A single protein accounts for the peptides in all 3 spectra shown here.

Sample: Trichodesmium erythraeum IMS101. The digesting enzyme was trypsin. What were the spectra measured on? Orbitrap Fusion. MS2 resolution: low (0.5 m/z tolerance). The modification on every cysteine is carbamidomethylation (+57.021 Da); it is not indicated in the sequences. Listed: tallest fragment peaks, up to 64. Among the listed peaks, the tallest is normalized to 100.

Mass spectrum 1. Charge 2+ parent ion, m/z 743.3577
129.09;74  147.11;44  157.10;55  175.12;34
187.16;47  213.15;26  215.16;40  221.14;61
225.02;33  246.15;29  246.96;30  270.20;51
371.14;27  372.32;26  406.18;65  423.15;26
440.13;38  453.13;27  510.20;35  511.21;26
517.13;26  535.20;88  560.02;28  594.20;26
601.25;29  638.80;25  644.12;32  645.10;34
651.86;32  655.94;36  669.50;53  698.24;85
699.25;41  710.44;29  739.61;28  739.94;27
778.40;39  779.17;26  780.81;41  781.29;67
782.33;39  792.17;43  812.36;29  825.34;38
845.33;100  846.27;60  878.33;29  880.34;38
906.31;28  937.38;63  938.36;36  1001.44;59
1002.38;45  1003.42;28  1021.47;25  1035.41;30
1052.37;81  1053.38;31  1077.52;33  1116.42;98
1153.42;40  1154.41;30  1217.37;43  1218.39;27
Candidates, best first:
1) GVLTNGVM(ox)YECVK | 99%
Fragment matches:
129.09;74[a2]  147.11;44[y1]  157.10;55[b2]  175.12;34[?]
187.16;47[?]  213.15;26[?]  215.16;40[?]  221.14;61[?]
225.02;33[?]  246.15;29[y2]  246.96;30[?]  270.20;51[b3]
371.14;27[b4]  372.32;26[?]  406.18;65[y3]  423.15;26[y6 2+]
440.13;38[?]  453.13;27[?]  510.20;35[?]  511.21;26[?]
517.13;26[y4-H2O]  535.20;88[y4]  560.02;28[?]  594.20;26[?]
601.25;29[?]  638.80;25[?]  644.12;32[?]  645.10;34[?]
651.86;32[?]  655.94;36[?]  669.50;53[?]  698.24;85[y5]
699.25;41[y5 isotope]  710.44;29[?]  739.61;28[?]  739.94;27[?]
778.40;39[?]  779.17;26[?]  780.81;41[?]  781.29;67[?]
782.33;39[?]  792.17;43[?]  812.36;29[?]  825.34;38[?]
845.33;100[y6]  846.27;60[y6 isotope]  878.33;29[?]  880.34;38[?]
906.31;28[?]  937.38;63[?]  938.36;36[?]  1001.44;59[y8]
1002.38;45[y8 isotope]  1003.42;28[?]  1021.47;25[?]  1035.41;30[?]
1052.37;81[?]  1053.38;31[?]  1077.52;33[?]  1116.42;98[?]
1153.42;40[?]  1154.41;30[?]  1217.37;43[?]  1218.39;27[?]

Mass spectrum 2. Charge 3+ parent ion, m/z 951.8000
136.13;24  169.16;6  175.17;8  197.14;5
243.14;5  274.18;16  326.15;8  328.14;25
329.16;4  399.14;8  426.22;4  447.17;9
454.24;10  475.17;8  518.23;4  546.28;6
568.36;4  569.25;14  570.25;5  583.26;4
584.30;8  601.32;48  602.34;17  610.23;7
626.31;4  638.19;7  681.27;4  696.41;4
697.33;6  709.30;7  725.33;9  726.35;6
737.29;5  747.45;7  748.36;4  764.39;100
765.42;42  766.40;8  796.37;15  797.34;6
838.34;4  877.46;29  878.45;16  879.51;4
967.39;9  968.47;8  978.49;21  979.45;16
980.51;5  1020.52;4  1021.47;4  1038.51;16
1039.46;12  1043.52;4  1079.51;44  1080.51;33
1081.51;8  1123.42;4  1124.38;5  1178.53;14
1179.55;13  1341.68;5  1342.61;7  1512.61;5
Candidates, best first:
1) LEPVEQDGVAPDDFYVTTIYPTEVR | 99%
Fragment matches:
136.13;24[immonium Y]  169.16;6[?]  175.17;8[y1]  197.14;5[?]
243.14;5[b2]  274.18;16[y2]  326.15;8[?]  328.14;25[?]
329.16;4[?]  399.14;8[?]  426.22;4[?]  447.17;9[?]
454.24;10[?]  475.17;8[?]  518.23;4[?]  546.28;6[?]
568.36;4[b5]  569.25;14[?]  570.25;5[?]  583.26;4[y5-H2O]
584.30;8[y5-NH3]  601.32;48[y5]  602.34;17[y5 isotope]  610.23;7[?]
626.31;4[?]  638.19;7[?]  681.27;4[?]  696.41;4[b6]
697.33;6[?]  709.30;7[?]  725.33;9[?]  726.35;6[?]
737.29;5[?]  747.45;7[y6-NH3]  748.36;4[y6-NH3 isotope]  764.39;100[y6]
765.42;42[y6 isotope]  766.40;8[?]  796.37;15[?]  797.34;6[?]
838.34;4[b15 2+]  877.46;29[y7]  878.45;16[y7 isotope]  879.51;4[?]
967.39;9[b9]  968.47;8[?]  978.49;21[y8]  979.45;16[y8 isotope]
980.51;5[?]  1020.52;4[b10-H2O]  1021.47;4[?]  1038.51;16[b10]
1039.46;12[b10 isotope]  1043.52;4[?]  1079.51;44[y9]  1080.51;33[y9 isotope]
1081.51;8[?]  1123.42;4[?]  1124.38;5[?]  1178.53;14[y10]
1179.55;13[?]  1341.68;5[y11]  1342.61;7[?]  1512.61;5[b14]

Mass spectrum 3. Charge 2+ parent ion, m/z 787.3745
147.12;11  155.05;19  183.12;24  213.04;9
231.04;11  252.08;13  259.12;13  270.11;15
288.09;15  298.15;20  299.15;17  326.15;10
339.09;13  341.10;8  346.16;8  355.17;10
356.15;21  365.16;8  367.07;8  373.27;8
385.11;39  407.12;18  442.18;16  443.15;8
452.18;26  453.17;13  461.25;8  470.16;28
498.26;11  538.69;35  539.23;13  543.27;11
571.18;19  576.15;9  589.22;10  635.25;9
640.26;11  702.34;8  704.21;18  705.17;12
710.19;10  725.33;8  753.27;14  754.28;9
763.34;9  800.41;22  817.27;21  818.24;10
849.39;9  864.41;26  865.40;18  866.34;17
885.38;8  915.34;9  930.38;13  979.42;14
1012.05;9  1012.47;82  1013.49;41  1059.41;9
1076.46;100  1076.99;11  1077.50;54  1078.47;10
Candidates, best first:
1) DDGPLPDTQM(ox)DLIK | 99%
Fragment matches:
147.12;11[y1]  155.05;19[?]  183.12;24[?]  213.04;9[b2-H2O]
231.04;11[b2]  252.08;13[?]  259.12;13[?]  270.11;15[b3-H2O]
288.09;15[b3]  298.15;20[?]  299.15;17[?]  326.15;10[?]
339.09;13[?]  341.10;8[?]  346.16;8[?]  355.17;10[?]
356.15;21[?]  365.16;8[?]  367.07;8[b4-H2O]  373.27;8[y3]
385.11;39[b4]  407.12;18[?]  442.18;16[?]  443.15;8[?]
452.18;26[?]  453.17;13[?]  461.25;8[?]  470.16;28[a5]
498.26;11[b5]  538.69;35[y9 2+]  539.23;13[?]  543.27;11[?]
571.18;19[?]  576.15;9[?]  589.22;10[?]  635.25;9[y5]
640.26;11[?]  702.34;8[?]  704.21;18[?]  705.17;12[?]
710.19;10[b7]  725.33;8[?]  753.27;14[?]  754.28;9[?]
763.34;9[y6]  800.41;22[?]  817.27;21[?]  818.24;10[?]
849.39;9[?]  864.41;26[y7]  865.40;18[?]  866.34;17[?]
885.38;8[?]  915.34;9[?]  930.38;13[?]  979.42;14[y8]
1012.05;9[?]  1012.47;82[?]  1013.49;41[?]  1059.41;9[?]
1076.46;100[y9]  1076.99;11[?]  1077.50;54[?]  1078.47;10[?]

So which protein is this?
ornithine cyclodeaminase (Tery_4659, Q10VU6).

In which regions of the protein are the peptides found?
LEPVEQDGVAPDDFYVTTIYPTEVR (367-391), GVLTNGVMYECVK (577-589), DDGPLPDTQMDLIK (602-615).

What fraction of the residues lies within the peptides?
7% (52 of 703 residues).